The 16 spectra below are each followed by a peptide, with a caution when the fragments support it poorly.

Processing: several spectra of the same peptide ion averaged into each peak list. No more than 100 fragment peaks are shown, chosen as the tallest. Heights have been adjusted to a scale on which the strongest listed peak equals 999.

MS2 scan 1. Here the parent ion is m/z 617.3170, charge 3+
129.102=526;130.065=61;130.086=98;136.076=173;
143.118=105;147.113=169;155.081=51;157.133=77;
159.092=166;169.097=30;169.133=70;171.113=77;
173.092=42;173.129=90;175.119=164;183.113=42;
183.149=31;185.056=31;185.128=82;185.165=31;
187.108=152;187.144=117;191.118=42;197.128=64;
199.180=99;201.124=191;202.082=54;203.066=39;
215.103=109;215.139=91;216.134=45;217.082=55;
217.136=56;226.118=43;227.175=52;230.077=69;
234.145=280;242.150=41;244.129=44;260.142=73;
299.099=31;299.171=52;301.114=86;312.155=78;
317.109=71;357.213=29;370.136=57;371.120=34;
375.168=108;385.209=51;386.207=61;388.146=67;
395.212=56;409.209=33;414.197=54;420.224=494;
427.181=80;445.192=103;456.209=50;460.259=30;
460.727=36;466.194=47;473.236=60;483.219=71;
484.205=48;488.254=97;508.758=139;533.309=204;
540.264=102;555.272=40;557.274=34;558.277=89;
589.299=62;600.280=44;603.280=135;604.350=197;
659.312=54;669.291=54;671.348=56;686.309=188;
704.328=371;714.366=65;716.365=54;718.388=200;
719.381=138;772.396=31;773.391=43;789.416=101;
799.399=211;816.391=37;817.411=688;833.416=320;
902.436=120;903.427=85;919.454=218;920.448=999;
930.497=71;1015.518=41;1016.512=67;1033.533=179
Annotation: y1-H2O (129.102), y1-NH3 (130.086), y1 (147.113), internal-AL-CO (157.133), W immonium (159.092), internal-IS-CO (173.129), internal-IS-H2O (183.113), internal-SN(+0.98)-H2O (185.056), internal-AL (185.128), internal-TL-CO (187.144), internal-TL-H2O (197.128), internal-LI-CO (199.180), internal-IS (201.124), internal-N(+0.98)N-CO (202.082), internal-SN(+0.98) (203.066), internal-TL (215.139), y2-H2O (216.134), internal-DT (217.082), internal-LI (227.175), internal-N(+0.98)N (230.077), y2 (234.145), internal-KD (244.129), b2 (260.142), internal-SN(+0.98)N-H2O (299.099), internal-NAL (299.171), internal-N(+0.98)NA (301.114), internal-SN(+0.98)N (317.109), internal-KDI (357.213), b3 (375.168), internal-SN(+0.98)NA (388.146), b7++ (409.209), internal-N(+0.98)NAL (414.197), y3 (420.224), internal-DIDT (445.192), a4 (460.259), y8++ (460.727), b4 (488.254), y9-NH3++ (508.758), y4 (533.309), b5 (603.280), y5 (604.350), b6 (704.328), y6 (718.388), y6 iso1 (719.381), a7 (789.416), b7-H2O (799.399), y7-NH3 (816.391), b7 (817.411), y7 (833.416), y8-H2O (902.436), y8-NH3 (903.427), y8 (920.448), b8 (930.497), y9-H2O (1015.518), y9-NH3 (1016.512), y9 (1033.533)
Sequence: MKDIDTLISN(+0.98)NALWSK (prob. 50%); or MKDIDTLISNN(+0.98)ALWSK (prob. 45%)
Too few site-determining ions to place the modification firmly.

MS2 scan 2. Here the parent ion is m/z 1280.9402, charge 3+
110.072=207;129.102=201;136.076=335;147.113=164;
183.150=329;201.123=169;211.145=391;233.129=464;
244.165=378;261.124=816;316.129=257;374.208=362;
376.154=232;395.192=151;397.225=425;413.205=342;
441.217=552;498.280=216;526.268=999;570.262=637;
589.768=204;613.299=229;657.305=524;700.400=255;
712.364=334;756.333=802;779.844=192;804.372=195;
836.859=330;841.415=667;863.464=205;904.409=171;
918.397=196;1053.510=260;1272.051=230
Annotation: H immonium (110.072), y1-H2O (129.102), Y immonium (136.076), y1 (147.113), a2 (233.129), y2 (244.165), b2 (261.124), internal-PYL (374.208), b3 (376.154), b10++ (589.768), y7 (700.400), b14++ (836.859), y8 (863.464)
Sequence: M(+15.99)LDLHTEQHGYSEN(+0.98)YVPYLVNQDTLYGTGQLPK (prob. 85%)
Theoretical neutral mass: 3839.7989 Da; Matched intensity: 33%; Cleavages seen: 8 of 32

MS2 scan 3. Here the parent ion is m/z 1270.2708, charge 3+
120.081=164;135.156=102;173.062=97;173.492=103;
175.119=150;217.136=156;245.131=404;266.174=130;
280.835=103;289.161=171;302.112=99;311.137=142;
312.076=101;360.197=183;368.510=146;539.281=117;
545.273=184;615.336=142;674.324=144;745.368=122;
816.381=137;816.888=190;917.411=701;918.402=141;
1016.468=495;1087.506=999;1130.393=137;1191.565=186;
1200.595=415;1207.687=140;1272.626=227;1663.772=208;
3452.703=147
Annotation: F immonium (120.081), y1 (175.119), a2 (217.136), b2 (245.131), y3 (289.161), internal-DW (302.112), y4 (360.197), y6 (545.273), y7 (674.324), b15++ (816.888), y9 (917.411), y9 iso1 (918.402), y10 (1016.468), y11 (1087.506), b11 (1191.565), y12 (1200.595), y16 (1663.772)
Sequence: MLVSSDKLSN(+0.98)DPMNVIDWVNMFALAVNEENAAGGR (prob. 85%)
Theoretical neutral mass: 3807.7906 Da; Matched intensity: 70%; Cleavages seen: 13 of 34

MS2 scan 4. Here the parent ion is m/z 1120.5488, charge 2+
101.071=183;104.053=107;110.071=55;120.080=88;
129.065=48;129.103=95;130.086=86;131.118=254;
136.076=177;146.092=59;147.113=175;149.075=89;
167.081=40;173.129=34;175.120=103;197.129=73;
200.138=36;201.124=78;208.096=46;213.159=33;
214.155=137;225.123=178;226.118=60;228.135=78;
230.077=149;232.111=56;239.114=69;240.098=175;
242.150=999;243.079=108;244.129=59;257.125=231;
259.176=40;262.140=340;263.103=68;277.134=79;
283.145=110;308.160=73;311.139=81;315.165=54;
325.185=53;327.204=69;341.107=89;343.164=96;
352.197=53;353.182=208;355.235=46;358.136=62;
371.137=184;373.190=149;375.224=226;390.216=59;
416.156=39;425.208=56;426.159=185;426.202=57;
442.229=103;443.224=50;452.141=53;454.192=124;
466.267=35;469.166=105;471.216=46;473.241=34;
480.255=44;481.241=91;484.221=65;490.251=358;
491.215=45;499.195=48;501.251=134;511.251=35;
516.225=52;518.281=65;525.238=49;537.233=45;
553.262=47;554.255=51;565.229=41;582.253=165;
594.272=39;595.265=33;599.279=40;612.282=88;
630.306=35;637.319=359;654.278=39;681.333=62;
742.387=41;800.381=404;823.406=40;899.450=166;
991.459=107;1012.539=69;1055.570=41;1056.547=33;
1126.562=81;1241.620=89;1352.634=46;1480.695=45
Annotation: Q immonium (101.071), M immonium (104.053), F immonium (120.080), y1-H2O (129.103), y1-NH3 (130.086), Y immonium (136.076), y1 (147.113), internal-IV (213.159), a2 (214.155), b2-NH3 (225.123), b2 (242.150), y2-H2O (244.129), internal-QQ (257.125), y2 (262.140), internal-FD (263.103), internal-YF-CO (283.145), internal-YF (311.139), b3 (373.190), y3 (375.224), b4-NH3 (484.221), y4 (490.251), internal-FDLD (491.215), b4 (501.251), internal-QMQQ (516.225), internal-VYFD (525.238), b5-NH3 (612.282), y5 (637.319), b6 (742.387), y6 (800.381), y7 (899.450), y16-NH3++ (991.459), y8 (1012.539), y11-H2O (1352.634), y12-H2O (1480.695)
Sequence: LQMQQLQQN(+0.98)N(+0.98)IVYFDLDK (prob. 65%); or LQMQQLQ(+0.98)QN(+0.98)NIVYFDLDK (prob. 15%); or LQMQQLQQ(+0.98)N(+0.98)NIVYFDLDK (prob. 10%)
Too few site-determining ions to place the modification firmly.

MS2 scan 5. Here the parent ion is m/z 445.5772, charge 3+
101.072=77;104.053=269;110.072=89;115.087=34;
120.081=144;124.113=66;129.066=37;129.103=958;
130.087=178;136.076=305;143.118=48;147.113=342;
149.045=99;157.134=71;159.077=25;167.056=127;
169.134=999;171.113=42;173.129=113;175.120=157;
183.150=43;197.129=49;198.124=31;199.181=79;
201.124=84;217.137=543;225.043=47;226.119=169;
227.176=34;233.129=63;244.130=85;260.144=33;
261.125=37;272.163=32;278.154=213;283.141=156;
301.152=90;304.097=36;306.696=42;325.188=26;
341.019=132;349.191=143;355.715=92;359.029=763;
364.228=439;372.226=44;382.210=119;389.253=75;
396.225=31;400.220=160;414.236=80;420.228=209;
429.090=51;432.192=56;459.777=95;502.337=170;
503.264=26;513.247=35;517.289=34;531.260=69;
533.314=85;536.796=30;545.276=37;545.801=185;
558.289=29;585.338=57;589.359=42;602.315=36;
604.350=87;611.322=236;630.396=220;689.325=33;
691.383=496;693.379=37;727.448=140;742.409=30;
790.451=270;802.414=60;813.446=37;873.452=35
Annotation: M immonium (104.053), y1-H2O (129.103), y1-NH3 (130.087), y1 (147.113), a2 (217.137), y2-H2O (260.144), y2-NH3 (261.125), internal-SAI (272.163), y2 (278.154), internal-GDK (301.152), internal-MGD (304.097), y3 (349.191), internal-GDKV (400.220), y4 (420.228), internal-MGDK (432.192), y9++ (459.777), y10++ (517.289), y5 (533.314), y11-H2O++ (536.796), b5 (545.276), y11++ (545.801), y12-H2O++ (602.315), y6 (604.350), y12++ (611.322), y7 (691.383), y8 (790.451), b8 (802.414)
Sequence: LMGDKVSAIAAMK (prob. 99%)
Theoretical neutral mass: 1333.7098 Da; Matched intensity: 45%; Cleavages seen: 12 of 12

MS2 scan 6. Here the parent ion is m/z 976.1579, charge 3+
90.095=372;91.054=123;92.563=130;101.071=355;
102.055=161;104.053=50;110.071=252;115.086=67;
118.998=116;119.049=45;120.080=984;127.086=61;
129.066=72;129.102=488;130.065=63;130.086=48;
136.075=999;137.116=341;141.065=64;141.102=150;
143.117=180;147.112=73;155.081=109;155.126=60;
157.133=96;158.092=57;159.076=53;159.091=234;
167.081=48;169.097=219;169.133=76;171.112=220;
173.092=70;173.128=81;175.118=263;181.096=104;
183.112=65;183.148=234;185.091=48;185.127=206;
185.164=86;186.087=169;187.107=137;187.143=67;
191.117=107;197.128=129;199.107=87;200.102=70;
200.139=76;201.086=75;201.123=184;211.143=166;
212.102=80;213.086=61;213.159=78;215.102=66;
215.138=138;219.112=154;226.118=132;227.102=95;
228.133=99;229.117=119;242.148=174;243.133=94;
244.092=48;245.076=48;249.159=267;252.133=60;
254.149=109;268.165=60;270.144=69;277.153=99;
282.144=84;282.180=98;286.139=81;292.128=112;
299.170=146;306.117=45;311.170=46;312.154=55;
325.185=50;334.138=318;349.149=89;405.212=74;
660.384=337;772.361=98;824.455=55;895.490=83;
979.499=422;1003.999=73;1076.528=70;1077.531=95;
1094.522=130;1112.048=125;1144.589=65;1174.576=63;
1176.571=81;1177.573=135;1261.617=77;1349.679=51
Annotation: Q immonium (101.071), E immonium (102.055), F immonium (120.080), Y immonium (136.075), y1-NH3 (158.092), y1 (175.118), internal-AN(+0.98)G (244.092), a2 (249.159), b2 (277.153), internal-QGL (299.170), internal-YQG (349.149), b3 (405.212), y5 (660.384), y8 (979.499), b20++ (1076.528), y9 (1094.522), y20++ (1112.048), y21++ (1176.571), y23++ (1261.617), y12 (1349.679)
Sequence: LYQGLEAFCPLRADIAAN(+0.98)GFDILC(+57.02)VR (prob. 90%)
Theoretical neutral mass: 2925.4517 Da; Matched intensity: 35%; Cleavages seen: 10 of 25

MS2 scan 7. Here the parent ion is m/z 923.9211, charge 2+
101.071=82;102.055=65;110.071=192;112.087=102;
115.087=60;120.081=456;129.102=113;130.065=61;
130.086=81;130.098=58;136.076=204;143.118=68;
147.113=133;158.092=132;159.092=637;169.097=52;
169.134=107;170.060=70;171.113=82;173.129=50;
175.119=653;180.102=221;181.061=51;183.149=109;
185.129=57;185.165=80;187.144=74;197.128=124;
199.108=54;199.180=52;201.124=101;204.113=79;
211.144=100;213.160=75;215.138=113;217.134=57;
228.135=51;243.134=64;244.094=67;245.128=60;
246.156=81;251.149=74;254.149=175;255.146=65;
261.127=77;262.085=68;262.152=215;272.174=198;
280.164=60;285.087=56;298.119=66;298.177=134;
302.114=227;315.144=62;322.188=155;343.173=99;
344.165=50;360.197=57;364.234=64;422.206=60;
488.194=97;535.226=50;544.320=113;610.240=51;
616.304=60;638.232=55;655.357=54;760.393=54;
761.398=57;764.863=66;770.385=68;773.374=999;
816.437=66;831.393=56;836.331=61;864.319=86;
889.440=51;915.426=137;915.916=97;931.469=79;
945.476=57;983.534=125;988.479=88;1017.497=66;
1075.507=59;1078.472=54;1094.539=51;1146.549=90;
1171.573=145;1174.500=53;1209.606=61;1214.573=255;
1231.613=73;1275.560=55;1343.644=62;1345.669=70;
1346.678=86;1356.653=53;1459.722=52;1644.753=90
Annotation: Q immonium (101.071), E immonium (102.055), R-NH3 immonium (112.087), F immonium (120.081), Y immonium (136.076), y1-NH3 (158.092), y1 (175.119), b2-CH4SO (197.128), y2-NH3 (255.146), b2 (261.127), y2 (272.174), b3-CH4SO (298.177), b3-H2O (344.165), y7 (816.437), p-NH3++ (915.426), p-NH3++ iso1 (915.916), y8 (931.469), y9 (1094.539), y11 (1356.653)
Sequence: LM(+15.99)TEFN(+0.98)YN(+0.98)SVMQVPR (prob. 99%)
Theoretical neutral mass: 1845.8277 Da; Matched intensity: 25%; Cleavages seen: 7 of 14

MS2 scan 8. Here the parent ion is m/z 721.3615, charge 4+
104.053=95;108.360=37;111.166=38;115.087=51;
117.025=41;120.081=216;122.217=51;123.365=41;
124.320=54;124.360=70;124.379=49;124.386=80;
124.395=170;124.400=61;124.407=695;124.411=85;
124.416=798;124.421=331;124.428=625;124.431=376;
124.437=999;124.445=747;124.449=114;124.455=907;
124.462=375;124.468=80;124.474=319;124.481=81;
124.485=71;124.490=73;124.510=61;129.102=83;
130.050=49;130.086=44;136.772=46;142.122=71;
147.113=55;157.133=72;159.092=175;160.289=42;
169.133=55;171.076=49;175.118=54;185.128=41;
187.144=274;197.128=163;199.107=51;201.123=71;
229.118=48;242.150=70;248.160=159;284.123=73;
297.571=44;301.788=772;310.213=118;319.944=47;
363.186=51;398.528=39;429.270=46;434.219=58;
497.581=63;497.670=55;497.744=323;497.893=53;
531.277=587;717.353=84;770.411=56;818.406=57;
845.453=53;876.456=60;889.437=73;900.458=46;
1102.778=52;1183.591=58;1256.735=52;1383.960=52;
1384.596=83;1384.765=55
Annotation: M immonium (104.053), y1-H2O (129.102), y1-NH3 (130.086), y1 (147.113), W immonium (159.092), a2 (187.144), b2-H2O (197.128), y2 (248.160), b3-H2O (310.213), y3 (363.186), b4 (429.270), y4 (434.219), y5 (531.277), y6 (717.353), y7 (818.406), y8 (889.437)
Sequence: LTITPETIN(+0.98)HALQSQDMVATWPADTK (prob. 90%)
Theoretical neutral mass: 2881.4168 Da; Matched intensity: 17%; Cleavages seen: 9 of 25

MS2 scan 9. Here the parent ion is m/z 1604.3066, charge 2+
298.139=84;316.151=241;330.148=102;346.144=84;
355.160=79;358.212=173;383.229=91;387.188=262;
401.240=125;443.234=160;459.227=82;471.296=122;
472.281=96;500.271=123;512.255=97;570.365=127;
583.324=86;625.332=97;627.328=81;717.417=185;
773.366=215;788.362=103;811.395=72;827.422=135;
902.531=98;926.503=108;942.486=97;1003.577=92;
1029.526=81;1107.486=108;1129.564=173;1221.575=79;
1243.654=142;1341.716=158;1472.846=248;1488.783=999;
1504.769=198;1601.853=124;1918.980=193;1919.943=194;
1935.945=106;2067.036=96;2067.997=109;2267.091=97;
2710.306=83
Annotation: b3-H2O (298.139), b3 (316.151), internal-PTM (330.148), internal-PQE (355.160), internal-PLF (358.212), internal-IAPT (383.229), internal-SDIA (387.188), internal-PTML (443.234), internal-PLFI (471.296), a5 (472.281), b5 (500.271), internal-PLFIV (570.365), y6 (717.417), b8-H2O (811.395), y8 (902.531), b9 (942.486), y9 (1003.577), b10 (1029.526), y13 (1488.783), y14 (1601.853), y17 (1918.980)
Sequence: LSDIAPTMLSLM(+15.99)GMEIPQEMTGKPLFIVE (prob. 70%); or LSDIAPTMLSLMGM(+15.99)EIPQEMTGKPLFIVE (prob. 15%)
Too few site-determining ions to place the modification firmly.

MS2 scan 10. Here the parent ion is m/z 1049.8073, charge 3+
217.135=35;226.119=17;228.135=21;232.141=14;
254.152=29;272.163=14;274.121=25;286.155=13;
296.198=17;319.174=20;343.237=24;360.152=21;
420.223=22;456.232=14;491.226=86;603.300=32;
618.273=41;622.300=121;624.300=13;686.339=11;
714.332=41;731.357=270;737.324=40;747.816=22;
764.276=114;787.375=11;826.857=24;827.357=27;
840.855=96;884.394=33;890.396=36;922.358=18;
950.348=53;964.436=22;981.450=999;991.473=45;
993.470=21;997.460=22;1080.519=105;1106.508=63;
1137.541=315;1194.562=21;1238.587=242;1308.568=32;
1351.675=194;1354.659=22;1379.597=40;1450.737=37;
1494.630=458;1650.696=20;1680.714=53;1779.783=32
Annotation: internal-QP (226.119), y2 (232.141), internal-GVP (254.152), internal-ITG (272.163), internal-WV (286.155), y3 (319.174), internal-PFD (360.152), y4 (420.223), y9++ (491.226), y6 (622.300), y7 (737.324), y8 (884.394), y9 (981.450), y10 (1080.519), y11 (1137.541), y12 (1238.587), y13 (1351.675), y14 (1450.737)
Sequence: LPM(+15.99)N(+0.98)FQPYDSDADWVITGVPFDMATSGR (prob. 85%); or LPMN(+0.98)FQPYDSDADW(+15.99)VITGVPFDMATSGR (prob. 5%)
Too few site-determining ions to place the modification firmly.
Theoretical neutral mass: 3146.4001 Da; Matched intensity: 56%; Cleavages seen: 12 of 27

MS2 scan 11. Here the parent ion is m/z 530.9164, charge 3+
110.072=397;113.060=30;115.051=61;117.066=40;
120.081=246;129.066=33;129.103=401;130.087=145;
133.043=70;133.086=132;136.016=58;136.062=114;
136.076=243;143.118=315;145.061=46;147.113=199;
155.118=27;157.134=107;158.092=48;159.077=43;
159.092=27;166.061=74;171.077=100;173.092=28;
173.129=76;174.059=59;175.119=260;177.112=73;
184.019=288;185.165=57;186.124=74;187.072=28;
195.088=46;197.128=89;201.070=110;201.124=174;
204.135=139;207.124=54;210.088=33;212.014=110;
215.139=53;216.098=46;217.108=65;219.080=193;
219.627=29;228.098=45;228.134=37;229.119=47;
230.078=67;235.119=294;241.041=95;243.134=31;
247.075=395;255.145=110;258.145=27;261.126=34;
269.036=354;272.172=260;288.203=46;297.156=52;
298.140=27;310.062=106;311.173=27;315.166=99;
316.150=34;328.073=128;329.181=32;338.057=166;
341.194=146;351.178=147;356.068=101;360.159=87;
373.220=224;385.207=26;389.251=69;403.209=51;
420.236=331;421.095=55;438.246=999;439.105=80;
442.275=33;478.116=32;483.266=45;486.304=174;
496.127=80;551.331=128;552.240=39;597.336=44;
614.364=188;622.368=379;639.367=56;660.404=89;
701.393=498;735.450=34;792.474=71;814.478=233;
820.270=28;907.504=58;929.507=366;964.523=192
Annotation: H immonium (110.072), y1-H2O (129.103), y1-NH3 (130.087), y1 (147.113), y2-H2O (186.124), y2 (204.135), y4++ (219.627), internal-GIG (228.134), internal-GN(+0.98)G (230.078), a3 (328.073), internal-TGIG (329.181), b3-H2O (338.057), y3 (341.194), b3 (356.068), y4-H2O (420.236), y4 (438.246), b4-H2O (439.105), b5-H2O (496.127), y5 (551.331), y6 (622.368), y7 (735.450), y8 (792.474), y9 (907.504), y10 (964.523)
Sequence: MGS(+79.97)TGIGN(+0.98)GIAIPHGK (prob. 90%); or MGST(+79.97)GIGN(+0.98)GIAIPHGK (prob. 10%)
Too few site-determining ions to place the modification firmly.
Theoretical neutral mass: 1589.7273 Da; Matched intensity: 35%; Cleavages seen: 11 of 15

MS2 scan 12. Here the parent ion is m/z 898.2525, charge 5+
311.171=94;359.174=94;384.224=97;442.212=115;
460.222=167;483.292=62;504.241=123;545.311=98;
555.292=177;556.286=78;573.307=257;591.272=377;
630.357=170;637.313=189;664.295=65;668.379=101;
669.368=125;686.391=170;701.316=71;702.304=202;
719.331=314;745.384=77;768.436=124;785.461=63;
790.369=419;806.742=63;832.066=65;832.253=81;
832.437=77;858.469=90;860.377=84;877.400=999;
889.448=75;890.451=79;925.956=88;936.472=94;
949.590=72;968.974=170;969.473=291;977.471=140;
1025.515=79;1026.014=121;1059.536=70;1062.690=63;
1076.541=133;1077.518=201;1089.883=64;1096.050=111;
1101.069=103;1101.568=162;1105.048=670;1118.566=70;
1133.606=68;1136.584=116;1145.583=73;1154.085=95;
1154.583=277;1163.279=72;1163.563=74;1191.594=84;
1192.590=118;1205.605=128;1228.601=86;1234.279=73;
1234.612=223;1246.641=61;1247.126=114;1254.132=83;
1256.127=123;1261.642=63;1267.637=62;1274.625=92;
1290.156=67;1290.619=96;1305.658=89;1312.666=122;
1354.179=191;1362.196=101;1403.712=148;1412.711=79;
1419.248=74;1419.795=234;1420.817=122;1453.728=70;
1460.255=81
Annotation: b3 (359.174), b4-H2O (442.212), b4 (460.222), y5 (504.241), a5 (545.311), b5-H2O (555.292), b5-NH3 (556.286), b5 (573.307), y6 (591.272), b6-H2O (668.379), b6-NH3 (669.368), b6 (686.391), y7-H2O (701.316), y7-NH3 (702.304), y7 (719.331), b7-NH3 (768.436), b7 (785.461), y8 (790.369), y9-NH3 (860.377), y9 (877.400), y19-H2O++ (969.473), y11 (1077.518), y31+++ (1089.883), y13 (1261.642), y38+++ (1305.658)
Sequence: MLNTLIVGASGYAGAELVTYVN(+0.98)RHPHMN(+0.98)ITALTVSAQSNDAGK (prob. 90%)
Theoretical neutral mass: 4486.2261 Da; Matched intensity: 42%; Cleavages seen: 13 of 42

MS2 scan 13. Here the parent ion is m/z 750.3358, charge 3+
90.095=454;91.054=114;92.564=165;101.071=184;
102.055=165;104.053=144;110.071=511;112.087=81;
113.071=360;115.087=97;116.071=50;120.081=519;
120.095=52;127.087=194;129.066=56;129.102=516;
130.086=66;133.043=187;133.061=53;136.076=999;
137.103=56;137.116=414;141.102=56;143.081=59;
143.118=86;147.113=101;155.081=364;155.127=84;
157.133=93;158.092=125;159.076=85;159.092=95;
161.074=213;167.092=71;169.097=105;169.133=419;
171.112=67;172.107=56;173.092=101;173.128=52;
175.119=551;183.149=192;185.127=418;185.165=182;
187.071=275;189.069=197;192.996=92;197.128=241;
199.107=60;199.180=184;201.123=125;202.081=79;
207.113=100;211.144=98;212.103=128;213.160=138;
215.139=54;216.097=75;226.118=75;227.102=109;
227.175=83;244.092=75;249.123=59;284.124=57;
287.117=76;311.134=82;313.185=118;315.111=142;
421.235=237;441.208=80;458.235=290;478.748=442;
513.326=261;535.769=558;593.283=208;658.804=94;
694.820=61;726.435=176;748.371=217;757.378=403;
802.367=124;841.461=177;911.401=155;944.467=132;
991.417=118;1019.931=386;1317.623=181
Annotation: E immonium (102.055), M immonium (104.053), R-NH3 immonium (112.087), C(cam) immonium (133.043), y1-NH3 (158.092), y1 (175.119), a2 (183.149), b2 (211.144), internal-PGE (284.124), internal-PGC(+57.02) (315.111), y7++ (421.235), y4-NH3 (441.208), y4 (458.235), y8++ (478.748), y9++ (535.769), y10++ (593.283), y11++ (658.804), y14++ (802.367), y7 (841.461), y16++ (911.401), y17++ (991.417), y18++ (1019.931)
Sequence: LPGC(+57.02)SMCLAMN(+0.98)NDRLNPGER (prob. 60%); or LPGC(+57.02)SMCLAMNN(+0.98)DRLNPGER (prob. 35%)
Too few site-determining ions to place the modification firmly.

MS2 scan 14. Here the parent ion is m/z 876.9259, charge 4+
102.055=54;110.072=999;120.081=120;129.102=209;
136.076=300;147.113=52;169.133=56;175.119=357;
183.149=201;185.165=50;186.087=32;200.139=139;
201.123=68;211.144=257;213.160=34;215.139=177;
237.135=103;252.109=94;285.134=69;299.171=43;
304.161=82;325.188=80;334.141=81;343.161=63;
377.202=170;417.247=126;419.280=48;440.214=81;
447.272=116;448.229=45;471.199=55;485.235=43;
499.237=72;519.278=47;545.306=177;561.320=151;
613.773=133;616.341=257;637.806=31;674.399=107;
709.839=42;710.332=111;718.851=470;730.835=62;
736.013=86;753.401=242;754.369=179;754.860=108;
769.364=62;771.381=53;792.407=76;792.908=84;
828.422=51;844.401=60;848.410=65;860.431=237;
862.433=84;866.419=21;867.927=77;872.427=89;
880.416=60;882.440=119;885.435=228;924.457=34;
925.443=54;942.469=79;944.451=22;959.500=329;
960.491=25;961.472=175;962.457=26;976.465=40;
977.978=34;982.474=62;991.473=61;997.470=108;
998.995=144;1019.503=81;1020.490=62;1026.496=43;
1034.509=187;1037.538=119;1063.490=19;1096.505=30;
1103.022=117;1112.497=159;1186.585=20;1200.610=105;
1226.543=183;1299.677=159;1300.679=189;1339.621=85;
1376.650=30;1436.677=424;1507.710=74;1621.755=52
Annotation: E immonium (102.055), H immonium (110.072), F immonium (120.081), Y immonium (136.076), y1 (175.119), a2 (183.149), b2 (211.144), internal-VH (237.135), internal-HN (252.109), internal-HF (285.134), y2 (304.161), internal-PLN (325.188), internal-FAD (334.141), internal-LND (343.161), y6++ (377.202), y3 (417.247), a4 (419.280), internal-PLND (440.214), b4 (447.272), internal-PVHN (448.229), internal-HFAD (471.199), y8++ (499.237), b9++ (519.278), y4 (545.306), b5 (561.320), y10++ (613.773), y5 (616.341), b6 (674.399), y19+++ (736.013), y6 (753.401), y13++ (754.369), y13++ iso1 (754.860), b13++ (792.407), b13++ iso1 (792.908), p-H2O++++ (872.427), y7 (882.440), b15++ (885.435), y8 (997.470), b18-NH3++ (1026.496), b9 (1037.538), y9 (1112.497), b10 (1200.610), y10 (1226.543), b11 (1299.677), b11 iso1 (1300.679), y11 (1339.621), b24++ (1376.650), y13 (1507.710)
Sequence: LPVHNIYAEYVHFADLN(+0.98)APLNDDEHAQLER (prob. 95%)
Theoretical neutral mass: 3503.6746 Da; Matched intensity: 61%; Cleavages seen: 21 of 29

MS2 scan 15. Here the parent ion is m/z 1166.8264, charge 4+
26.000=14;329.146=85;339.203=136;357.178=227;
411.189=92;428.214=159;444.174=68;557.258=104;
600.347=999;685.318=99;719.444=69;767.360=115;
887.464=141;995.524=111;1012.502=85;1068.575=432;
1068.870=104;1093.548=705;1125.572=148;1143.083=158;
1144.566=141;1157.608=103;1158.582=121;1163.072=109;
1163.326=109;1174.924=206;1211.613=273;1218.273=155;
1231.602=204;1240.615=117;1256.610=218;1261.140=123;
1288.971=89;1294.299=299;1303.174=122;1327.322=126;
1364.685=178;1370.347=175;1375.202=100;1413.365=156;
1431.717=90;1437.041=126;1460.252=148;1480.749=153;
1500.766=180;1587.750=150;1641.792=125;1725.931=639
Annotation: internal-AEQ (329.146), b3 (357.178), b4-NH3 (411.189), b4 (428.214), internal-NEAE (444.174), b5 (557.258), y5 (600.347), b6 (685.318), b7-NH3 (767.360), y16++ (887.464), b9 (1012.502), y20++ (1093.548), y31+++ (1125.572), y21++ (1143.083), y22++ (1211.613), y33+++ (1218.273), b22-NH3++ (1231.602), y34+++ (1256.610), y23++ (1261.140), y35+++ (1294.299), y36+++ (1327.322)
Sequence: LNEAEQVLDMFGDHFGLNIVHVPAEDRFLSALAGENDPEAKR (prob. 90%)
Theoretical neutral mass: 4663.2765 Da; Matched intensity: 52%; Cleavages seen: 14 of 41

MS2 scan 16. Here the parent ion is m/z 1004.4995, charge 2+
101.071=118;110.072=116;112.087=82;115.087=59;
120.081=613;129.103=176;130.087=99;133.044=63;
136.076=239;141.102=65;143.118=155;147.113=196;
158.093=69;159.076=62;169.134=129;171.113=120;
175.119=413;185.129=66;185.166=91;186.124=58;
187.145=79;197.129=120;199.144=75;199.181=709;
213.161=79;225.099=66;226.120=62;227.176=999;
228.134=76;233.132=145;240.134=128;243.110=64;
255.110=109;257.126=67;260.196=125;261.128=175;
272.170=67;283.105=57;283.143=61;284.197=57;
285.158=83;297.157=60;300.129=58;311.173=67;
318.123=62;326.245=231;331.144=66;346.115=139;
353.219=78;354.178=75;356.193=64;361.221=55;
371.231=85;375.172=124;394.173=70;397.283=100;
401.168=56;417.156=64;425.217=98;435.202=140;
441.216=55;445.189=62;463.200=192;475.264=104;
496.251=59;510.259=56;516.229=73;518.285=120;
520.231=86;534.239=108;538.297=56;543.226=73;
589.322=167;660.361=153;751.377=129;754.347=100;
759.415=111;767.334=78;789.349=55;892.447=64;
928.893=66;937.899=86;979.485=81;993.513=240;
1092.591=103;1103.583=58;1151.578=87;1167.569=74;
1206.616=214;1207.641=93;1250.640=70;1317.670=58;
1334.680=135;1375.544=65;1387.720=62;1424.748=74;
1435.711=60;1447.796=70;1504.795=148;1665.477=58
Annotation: Q immonium (101.071), R-NH3 immonium (112.087), F immonium (120.081), y1-NH3 (158.093), y1 (175.119), b2-CH4SO (197.129), a2 (233.132), b2 (261.128), internal-GQV (285.158), internal-LQN (356.193), y3 (361.221), y4 (475.264), b5-H2O (543.226), y7 (759.415), y9 (993.513), y10 (1092.591), y11 (1206.616), y12-NH3 (1317.670), y12 (1334.680), y13 (1447.796), y14 (1504.795)
Sequence: M(+15.99)LN(+0.98)QGLQNVSFGQVNSVR (prob. 95%)
Theoretical neutral mass: 2006.9844 Da; Matched intensity: 27%; Cleavages seen: 11 of 17

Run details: This one is from Escherichia coli. Peptide fragmentation: HCD.